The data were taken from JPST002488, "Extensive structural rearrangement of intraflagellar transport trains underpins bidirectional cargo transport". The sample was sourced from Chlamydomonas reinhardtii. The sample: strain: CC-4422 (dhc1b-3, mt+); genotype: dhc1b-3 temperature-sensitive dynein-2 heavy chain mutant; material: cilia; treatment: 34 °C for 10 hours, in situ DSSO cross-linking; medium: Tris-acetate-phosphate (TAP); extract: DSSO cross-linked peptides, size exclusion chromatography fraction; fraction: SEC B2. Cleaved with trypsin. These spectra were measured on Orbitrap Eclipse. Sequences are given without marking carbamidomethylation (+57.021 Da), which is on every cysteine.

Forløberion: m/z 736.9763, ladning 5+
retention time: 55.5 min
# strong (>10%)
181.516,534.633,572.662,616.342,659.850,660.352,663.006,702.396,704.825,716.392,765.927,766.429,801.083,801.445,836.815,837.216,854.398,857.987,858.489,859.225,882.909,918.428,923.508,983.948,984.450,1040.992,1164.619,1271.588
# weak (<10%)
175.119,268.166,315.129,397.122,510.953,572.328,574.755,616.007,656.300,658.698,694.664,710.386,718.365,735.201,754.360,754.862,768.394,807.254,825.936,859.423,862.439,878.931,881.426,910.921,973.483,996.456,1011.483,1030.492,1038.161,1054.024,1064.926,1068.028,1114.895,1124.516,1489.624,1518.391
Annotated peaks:
mz,ion
175.119,y1
268.166,internal-GLP
510.953,b15^3
534.633,b16^3
572.328,b17^3
616.007,b18^3
616.342,b18^3 M+1
656.300,y17^3
658.698,b20^3
659.850,b13^2
660.352,b13^2 M+1
704.825,y11^2
716.392,b14^2
718.365,y6
754.360,y12^2
754.862,y12^2 M+1
765.927,b15^2
766.429,b15^2 M+1
801.445,b16^2
854.398,y14^2
857.987,b17^2
858.489,b17^2 M+1
881.426,y7
882.909,y15^2
918.428,y16^2
923.508,b18^2
983.948,y17^2
984.450,y17^2 M+1
996.456,y8
1124.516,y9
1164.619,b11
1271.588,y10
Call: KVLELGCGHGLPGIVALMAGAEVHFQDYNGCVLR
Certainty: 0.98
Other contenders: none in contention
Calculated mass: 3679.8425 Da | Precursor mass error: +0.7 ppm | Explained intensity: 71% | Bonds covered: 17 of 33 | Protein: protein-histidine N-methyltransferase (CHLRE_08g378250v5, A0A2K3DHU7) | Protein positions: 131-164 | Observed mass: 3679.845 Da